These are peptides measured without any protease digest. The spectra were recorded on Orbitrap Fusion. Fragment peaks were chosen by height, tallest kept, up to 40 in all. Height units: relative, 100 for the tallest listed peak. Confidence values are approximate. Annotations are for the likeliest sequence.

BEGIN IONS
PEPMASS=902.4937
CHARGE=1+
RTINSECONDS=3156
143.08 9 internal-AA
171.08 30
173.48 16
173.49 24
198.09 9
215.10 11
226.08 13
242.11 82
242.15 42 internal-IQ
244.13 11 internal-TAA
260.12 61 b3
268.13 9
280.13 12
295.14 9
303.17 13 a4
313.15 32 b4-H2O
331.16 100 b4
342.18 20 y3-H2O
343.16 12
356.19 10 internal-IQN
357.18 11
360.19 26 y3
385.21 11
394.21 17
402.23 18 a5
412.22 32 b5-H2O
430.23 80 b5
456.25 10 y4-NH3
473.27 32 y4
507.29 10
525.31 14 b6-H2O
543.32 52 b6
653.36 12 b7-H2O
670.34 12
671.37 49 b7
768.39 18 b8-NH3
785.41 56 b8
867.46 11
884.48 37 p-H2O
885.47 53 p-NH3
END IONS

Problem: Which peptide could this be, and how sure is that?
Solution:
1. STAAVIQNV, confident

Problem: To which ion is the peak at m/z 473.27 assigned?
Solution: The signal at m/z 473.27 corresponds to y4, namely the last 4 residues (IQNV), charge 1+.

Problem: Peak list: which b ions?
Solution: b3, b4, b5, b6, b7 and b8.

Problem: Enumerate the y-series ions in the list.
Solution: y3 and y4.